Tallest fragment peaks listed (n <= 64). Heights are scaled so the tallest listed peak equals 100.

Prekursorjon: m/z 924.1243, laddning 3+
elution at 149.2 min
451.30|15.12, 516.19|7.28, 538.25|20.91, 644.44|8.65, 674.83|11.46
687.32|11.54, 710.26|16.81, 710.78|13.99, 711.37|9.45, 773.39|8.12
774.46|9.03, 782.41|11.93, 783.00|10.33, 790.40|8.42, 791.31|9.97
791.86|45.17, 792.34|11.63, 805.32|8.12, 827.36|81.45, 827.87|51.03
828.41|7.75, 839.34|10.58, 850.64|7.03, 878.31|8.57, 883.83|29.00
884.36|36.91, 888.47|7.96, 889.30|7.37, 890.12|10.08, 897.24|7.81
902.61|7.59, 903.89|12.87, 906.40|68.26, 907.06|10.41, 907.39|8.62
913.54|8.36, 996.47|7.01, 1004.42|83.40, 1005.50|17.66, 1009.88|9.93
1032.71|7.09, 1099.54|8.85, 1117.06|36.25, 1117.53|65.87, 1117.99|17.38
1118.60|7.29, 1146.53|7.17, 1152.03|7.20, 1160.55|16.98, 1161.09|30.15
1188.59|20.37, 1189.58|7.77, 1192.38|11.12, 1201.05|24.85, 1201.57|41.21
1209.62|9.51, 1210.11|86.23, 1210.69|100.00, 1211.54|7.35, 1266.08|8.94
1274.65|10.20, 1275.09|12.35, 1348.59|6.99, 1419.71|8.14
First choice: (tmtpro)-LLLEEEDSDAYALN(deam)HTLSVEGF, highly likely
Mods: a TMTpro tag on the N-terminus and deamidation on N14
Formula: C117[13C]7H189N25[15N]2O44
Theoretical neutral mass: 2769.3557 Da
Error: -1.7 ppm
Explained intensity: 48%
Protein match: POU domain class 2-associating factor 1 (POU2AF1, Q16633)
Protein positions: 235-256
Neutral mass: 2769.351 Da
Residues the ladder does not order: L1-L3, E6-D7, S8-D9, N14-H15, T16-L17, G21-F22
What each peak is: 451.30 (y4), 538.25 (y5), 1004.42 (y9), 1117.53 (y10), 1188.59 (y11), 644.44 (b3), 773.39 (b4), 902.61 (b5), 1146.53 (b7), 1348.59 (b9), 1419.71 (b10), 791.86 (b11^2), 827.36 (b12^2), 884.36 (b13^2), 1009.88 (b15^2), 1117.06 (b17^2), 1160.55 (b18^2), 1210.11 (b19^2), 1275.09 (b20^2), 1099.54 (y10-H2O), 783.00 (b11-H2O^2), 1005.50 (y9 isotope), 1189.58 (y11 isotope)

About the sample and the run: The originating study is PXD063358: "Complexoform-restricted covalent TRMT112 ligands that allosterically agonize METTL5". Sample species: Homo sapiens. Sample details: strain: Ramos; material: cells; extract: streptavidin enrichment of probe-labelled proteins (protein-directed ABPP); method: TMT multiplex, MS3, Orbitrap; multiplexed conditions: DMSO or competitors FWG-1A, FWG-1B, FWG-2A, FWG-2B (50 µM, 3 h) followed by alkyne probes FWG-3A, FWG-3B, FWG-4A, FWG-4B (10 µM, 1 h); fraction: 04. Proteolytic enzyme: trypsin. Fragmentation method: CID. Fragment m/z values are accurate only to about 0.5.